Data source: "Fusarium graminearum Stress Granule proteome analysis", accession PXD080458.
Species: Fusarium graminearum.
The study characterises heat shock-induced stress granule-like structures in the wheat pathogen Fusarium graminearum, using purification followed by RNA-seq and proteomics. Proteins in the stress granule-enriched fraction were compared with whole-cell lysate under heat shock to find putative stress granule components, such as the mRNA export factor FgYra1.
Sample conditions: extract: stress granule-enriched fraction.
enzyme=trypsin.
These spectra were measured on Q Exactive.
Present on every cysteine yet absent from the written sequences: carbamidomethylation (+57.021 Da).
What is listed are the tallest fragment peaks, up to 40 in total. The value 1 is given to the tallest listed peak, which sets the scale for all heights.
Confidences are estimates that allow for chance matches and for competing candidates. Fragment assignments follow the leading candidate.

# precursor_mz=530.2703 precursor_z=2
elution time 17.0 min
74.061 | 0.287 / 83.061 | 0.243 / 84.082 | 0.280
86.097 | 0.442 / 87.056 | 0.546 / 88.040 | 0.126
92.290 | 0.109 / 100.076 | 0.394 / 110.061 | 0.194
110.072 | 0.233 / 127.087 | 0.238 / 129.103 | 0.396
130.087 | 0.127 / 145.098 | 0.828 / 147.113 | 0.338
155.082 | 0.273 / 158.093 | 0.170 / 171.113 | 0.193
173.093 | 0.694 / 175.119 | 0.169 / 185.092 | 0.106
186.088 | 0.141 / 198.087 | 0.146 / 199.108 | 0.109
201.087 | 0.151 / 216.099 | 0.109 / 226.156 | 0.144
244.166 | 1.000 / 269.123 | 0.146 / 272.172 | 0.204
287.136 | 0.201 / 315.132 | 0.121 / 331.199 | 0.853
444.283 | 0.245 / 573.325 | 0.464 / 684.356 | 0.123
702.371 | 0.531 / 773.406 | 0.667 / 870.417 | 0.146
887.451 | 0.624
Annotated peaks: 244.166 = y2 | 331.199 = y3 | 145.098 = a2 | 173.093 = b2 | 773.406 = y7 | 887.451 = y8 | 87.056 = imm. N | 702.371 = y6 | 573.325 = y5 | 86.097 = imm. L/I | 129.103 = y1-H2O | 147.113 = y1 | 74.061 = imm. T | 84.082 = imm. K-NH3 | 155.082 = b2-H2O | 444.283 = y4 | 287.136 = b3 | 158.093 = NA-CO internal | 201.087 = AE internal | 870.417 = y8-NH3 | 198.087 = TN-H2O internal | 269.123 = b3-H2O | 226.156 = y2-H2O | 186.088 = NA internal | 130.087 = y1-NH3 | 684.356 = y6-H2O | 315.132 = NAE internal | 216.099 = TN internal | 185.092 = SP internal
Top hit: ATNAEEISPK, 0.99
Chemical formula: C44H74N12O18; Cleavages seen: 8 of 9; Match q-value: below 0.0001; Source protein: Cytoskeleton assembly control protein Sla2 (FUG_LOCUS251699, A0A2H3H7M2); Residues: 24-33; Species: Gibberella zeae; Precursor neutral mass: 1058.526 Da; Order not shown by the fragments: A1-T2